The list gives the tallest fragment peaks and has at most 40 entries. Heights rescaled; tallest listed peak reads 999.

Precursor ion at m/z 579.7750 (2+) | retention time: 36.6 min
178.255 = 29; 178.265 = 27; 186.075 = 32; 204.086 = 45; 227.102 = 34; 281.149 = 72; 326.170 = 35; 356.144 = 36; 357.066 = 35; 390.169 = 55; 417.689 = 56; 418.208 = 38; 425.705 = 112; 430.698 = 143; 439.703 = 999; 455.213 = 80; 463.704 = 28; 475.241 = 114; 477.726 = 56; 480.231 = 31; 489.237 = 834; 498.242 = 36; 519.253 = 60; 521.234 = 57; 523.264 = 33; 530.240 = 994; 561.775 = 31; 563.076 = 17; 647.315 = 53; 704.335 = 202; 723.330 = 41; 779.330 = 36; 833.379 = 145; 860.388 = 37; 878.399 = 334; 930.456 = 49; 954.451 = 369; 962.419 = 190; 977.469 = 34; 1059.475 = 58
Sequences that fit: {"VPEEGGATHVY": "very high"}
Modifications: none
Theoretical neutral mass: 1157.5353 Da
Precursor mass error: +0.1 ppm
Intensity explained: 80%
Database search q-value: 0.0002
Protein match: A-kinase-interacting protein 1 (AKIP1, Q9NQ31)
Organism: Homo sapiens
Precursor neutral mass: 1157.535 Da
Annotation: 281.15 [y2]; 418.21 [y3]; 519.25 [y4]; 647.32 [y6]; 704.34 [y7]; 833.38 [y8]; 962.42 [y9]; 1059.48 [y10]; 530.24 [y10++]; 326.17 [b3]; 455.21 [b4]; 878.40 [b9]; 439.70 [b9++]; 977.47 [b10]; 489.24 [b10++]; 521.23 [y10-H2O++]; 723.33 [b8-H2O]; 860.39 [b9-H2O]; 430.70 [b9-H2O++]; 480.23 [b10-H2O++]; 227.10 [internal PE]; 356.14 [internal PEE]

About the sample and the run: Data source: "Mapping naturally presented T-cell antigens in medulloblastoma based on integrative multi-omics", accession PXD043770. The biological material was derived from Homo sapiens. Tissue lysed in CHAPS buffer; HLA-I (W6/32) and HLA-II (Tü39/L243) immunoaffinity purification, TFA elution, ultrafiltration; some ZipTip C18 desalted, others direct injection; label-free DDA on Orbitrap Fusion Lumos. Experimental condition: material: brain tumor tissue; clinical group: medulloblastoma; extract: HLA class I immunoprecipitation (W6/32). No protease digestion was performed before the peptides were measured. The measurements used Orbitrap Fusion Lumos as the mass spectrometer and CID for fragmentation.